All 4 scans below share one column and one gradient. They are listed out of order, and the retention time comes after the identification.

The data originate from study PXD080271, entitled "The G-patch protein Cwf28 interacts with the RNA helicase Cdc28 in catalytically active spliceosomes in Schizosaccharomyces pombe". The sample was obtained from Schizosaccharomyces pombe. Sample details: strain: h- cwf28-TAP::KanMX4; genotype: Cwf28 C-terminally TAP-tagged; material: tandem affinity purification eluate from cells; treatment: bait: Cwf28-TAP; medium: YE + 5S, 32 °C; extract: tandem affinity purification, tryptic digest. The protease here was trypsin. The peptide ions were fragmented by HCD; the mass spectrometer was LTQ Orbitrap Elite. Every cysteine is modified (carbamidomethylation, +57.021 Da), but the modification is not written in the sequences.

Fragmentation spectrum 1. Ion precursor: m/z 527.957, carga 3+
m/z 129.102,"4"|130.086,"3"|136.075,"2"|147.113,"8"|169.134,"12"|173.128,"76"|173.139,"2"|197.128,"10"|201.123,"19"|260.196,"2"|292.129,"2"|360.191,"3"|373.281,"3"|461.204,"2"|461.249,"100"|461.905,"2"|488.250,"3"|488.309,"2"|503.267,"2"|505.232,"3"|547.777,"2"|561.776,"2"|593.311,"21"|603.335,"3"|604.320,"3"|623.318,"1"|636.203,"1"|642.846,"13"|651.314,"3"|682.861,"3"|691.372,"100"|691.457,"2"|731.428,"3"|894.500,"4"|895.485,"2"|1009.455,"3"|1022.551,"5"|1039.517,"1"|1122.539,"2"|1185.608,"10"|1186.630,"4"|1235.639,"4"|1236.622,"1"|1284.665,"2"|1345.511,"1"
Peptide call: SLPVYQYKDDLLK
Estimated confidence: 99%
Fragment annotation: 691.372 y11^2 | 461.249 y11^3 | 173.128 a2 | 593.311 y9^2 | 201.123 b2 | 642.846 y10^2 | 169.134 PV-CO internal | 1185.608 y9 | 197.128 PV internal | 147.113 y1 | 1022.551 y8 | 894.500 y7 | 129.102 y1-H2O | 373.281 y3 | 731.428 y6 | 130.086 y1-NH3 | 360.191 PVY internal | 603.335 y5 | 488.250 PVYQ internal | 682.861 y11-NH3^2 | 651.314 PVYQY internal | 547.777 b9^2 | 260.196 y2 | 503.267 y8-NH3^2 | 136.075 Y immonium | 488.309 y4 | 292.129 YQ internal
Elution time: 52.8 minutes

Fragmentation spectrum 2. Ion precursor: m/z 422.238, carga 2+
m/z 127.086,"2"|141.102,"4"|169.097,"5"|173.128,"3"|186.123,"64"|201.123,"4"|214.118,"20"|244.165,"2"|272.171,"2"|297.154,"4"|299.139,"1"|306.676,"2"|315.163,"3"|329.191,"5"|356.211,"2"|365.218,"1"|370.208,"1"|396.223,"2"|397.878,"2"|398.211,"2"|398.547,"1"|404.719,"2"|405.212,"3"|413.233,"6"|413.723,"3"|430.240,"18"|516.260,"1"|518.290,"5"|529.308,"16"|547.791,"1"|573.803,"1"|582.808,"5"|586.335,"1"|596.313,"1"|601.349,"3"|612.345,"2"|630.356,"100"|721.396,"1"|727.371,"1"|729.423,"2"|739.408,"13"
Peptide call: NVTVTGPR
Estimated confidence: 99%
Fragment annotation: 630.356 y6 | 186.123 a2 | 214.118 b2 | 430.240 y4 | 529.308 y5 | 413.233 precursor-H2O^2 | 329.191 y3 | 201.123 VT internal | 297.154 b3-H2O | 173.128 VT-CO internal | 315.163 b3 | 413.723 precursor-NH3^2 | 396.223 b4-H2O | 356.211 y7-H2O^2 | 306.676 y6-H2O^2 | 272.171 y2 | 729.423 y7 | 612.345 y6-H2O | 365.218 y7^2
Elution time: 33.5 minutes

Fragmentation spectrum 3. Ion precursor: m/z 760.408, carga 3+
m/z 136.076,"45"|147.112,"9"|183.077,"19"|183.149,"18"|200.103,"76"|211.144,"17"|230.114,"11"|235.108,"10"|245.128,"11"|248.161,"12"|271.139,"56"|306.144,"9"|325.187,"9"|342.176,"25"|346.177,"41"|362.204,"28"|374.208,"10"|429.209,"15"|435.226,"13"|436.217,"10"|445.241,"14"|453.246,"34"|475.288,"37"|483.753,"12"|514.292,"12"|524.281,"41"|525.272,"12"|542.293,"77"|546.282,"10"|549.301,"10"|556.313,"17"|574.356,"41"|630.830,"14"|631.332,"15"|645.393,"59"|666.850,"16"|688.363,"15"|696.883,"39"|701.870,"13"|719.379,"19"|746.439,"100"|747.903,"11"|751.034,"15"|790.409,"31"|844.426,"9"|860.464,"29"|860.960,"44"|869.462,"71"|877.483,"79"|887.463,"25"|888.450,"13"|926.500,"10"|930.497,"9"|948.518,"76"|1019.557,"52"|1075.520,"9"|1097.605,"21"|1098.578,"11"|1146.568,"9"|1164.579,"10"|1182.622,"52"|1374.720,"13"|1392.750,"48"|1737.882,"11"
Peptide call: AQAASLPFTPIYAAMTAVINTK
Estimated confidence: 99%
Fragment annotation: 746.439 y7 | 877.483 y8 | 542.293 b6 | 200.103 b2 | 948.518 y9 | 869.462 y16^2 | 645.393 y6 | 271.139 b3 | 1019.557 y10 | 1182.622 y11 | 1392.750 y13 | 136.076 Y immonium | 860.960 y16-NH3^2 | 574.356 y5 | 346.177 PFT internal | 524.281 b6-H2O | 696.883 y13^2 | 475.288 y4 | 860.464 y8-NH3 | 362.204 y3 | 342.176 b4 | 887.463 b9 | 1097.605 b11 | 719.379 PFTPIY internal | 183.077 b2-NH3 | 183.149 LP-CO internal | 211.144 LP internal | 556.313 PFTPI internal | 429.209 b5 | 688.363 y13-NH3^2 | 445.241 SLPF internal | 248.161 y2 | 525.272 b6-NH3 | 230.114 AAS internal | 245.128 PF internal | 235.108 YA internal | 374.208 PIY internal | 147.112 y1 | 930.497 y9-H2O | 306.144 YAA internal
Elution time: 78.9 minutes

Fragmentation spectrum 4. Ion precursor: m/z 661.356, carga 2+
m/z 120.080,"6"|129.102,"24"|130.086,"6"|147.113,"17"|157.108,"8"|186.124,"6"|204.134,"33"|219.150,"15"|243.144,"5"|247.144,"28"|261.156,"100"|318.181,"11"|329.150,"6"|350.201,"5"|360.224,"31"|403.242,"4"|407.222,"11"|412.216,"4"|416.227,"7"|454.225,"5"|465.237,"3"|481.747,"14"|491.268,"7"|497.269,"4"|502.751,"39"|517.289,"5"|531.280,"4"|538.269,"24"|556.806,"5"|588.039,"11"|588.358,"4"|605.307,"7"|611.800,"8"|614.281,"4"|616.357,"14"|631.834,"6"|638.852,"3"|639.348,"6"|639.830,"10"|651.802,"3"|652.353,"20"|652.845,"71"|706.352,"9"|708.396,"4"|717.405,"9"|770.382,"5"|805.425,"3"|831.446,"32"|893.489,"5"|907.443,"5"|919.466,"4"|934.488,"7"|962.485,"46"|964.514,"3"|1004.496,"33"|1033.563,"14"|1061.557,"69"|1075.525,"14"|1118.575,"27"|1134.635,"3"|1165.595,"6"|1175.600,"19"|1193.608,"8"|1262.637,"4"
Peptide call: RFVNVTNMVGGK
Estimated confidence: 99%
Fragment annotation: 261.156 y3 | 652.845 precursor-NH3^2 | 1061.557 b9 | 962.485 b8 | 204.134 y2 | 831.446 b7 | 360.224 y4 | 247.144 FV internal | 1118.575 b10 | 129.102 y1-H2O | 652.353 precursor-H2O^2 | 1175.600 b11 | 147.113 y1 | 219.150 FV-CO internal | 616.357 b5 | 1033.563 a9 | 481.747 b8^2 | 407.222 b7-H2O^2 | 706.352 y7 | 717.405 b6 | 605.307 y6 | 491.268 y5 | 416.227 b7^2 | 934.488 a8 | 186.124 y2-H2O | 130.086 y1-NH3 | 1165.595 y11 | 120.080 F immonium | 243.144 y3-H2O | 350.201 b6-H2O^2 | 517.289 b4 | 919.466 y9 | 403.242 b3 | 588.358 a5 | 531.280 b9^2 | 805.425 y8
Elution time: 44.3 minutes